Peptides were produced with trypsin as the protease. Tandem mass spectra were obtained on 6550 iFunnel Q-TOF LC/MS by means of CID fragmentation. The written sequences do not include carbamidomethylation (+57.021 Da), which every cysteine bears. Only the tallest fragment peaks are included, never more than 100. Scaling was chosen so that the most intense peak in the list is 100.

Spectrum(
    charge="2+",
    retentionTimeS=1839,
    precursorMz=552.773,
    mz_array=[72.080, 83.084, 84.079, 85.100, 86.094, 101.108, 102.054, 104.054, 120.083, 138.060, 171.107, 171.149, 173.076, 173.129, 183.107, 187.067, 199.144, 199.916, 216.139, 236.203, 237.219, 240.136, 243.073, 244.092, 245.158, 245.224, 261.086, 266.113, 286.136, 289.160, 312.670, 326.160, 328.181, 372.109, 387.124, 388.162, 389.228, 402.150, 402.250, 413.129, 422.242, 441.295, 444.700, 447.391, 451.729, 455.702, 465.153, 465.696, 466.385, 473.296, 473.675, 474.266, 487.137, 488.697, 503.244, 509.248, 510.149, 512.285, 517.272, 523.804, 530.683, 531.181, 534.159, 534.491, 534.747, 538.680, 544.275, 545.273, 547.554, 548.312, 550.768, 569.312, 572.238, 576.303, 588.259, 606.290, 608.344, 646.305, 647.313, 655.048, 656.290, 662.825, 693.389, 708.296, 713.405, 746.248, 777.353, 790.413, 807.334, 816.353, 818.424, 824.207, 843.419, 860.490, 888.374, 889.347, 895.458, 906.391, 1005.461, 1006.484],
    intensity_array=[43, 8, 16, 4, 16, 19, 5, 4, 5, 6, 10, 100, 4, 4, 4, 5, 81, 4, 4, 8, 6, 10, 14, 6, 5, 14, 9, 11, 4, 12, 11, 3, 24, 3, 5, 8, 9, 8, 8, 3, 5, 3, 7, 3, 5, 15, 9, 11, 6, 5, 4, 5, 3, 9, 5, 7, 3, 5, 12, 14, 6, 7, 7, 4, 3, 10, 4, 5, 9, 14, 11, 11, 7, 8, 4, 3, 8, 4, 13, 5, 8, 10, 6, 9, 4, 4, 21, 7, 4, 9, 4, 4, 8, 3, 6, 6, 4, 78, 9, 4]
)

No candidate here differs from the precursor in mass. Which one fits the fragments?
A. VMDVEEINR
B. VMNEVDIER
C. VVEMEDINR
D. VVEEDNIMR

(C)
The b and y ion matches total 4 for A, 2 for B, 11 for C and 6 for D.

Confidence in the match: firm
Assigned peaks:
y2 289.16
y3 402.25
y4 517.27
y5 646.31
y6 777.35
y7 906.39
y8 1005.46
y8 2+ 503.24
b2 199.14
b3 328.18
b5 588.26
y7-H2O 888.37
y7-H2O 2+ 444.70
a2 171.15
imm V 72.08
imm L/I 86.09
imm E 102.05
imm M 104.05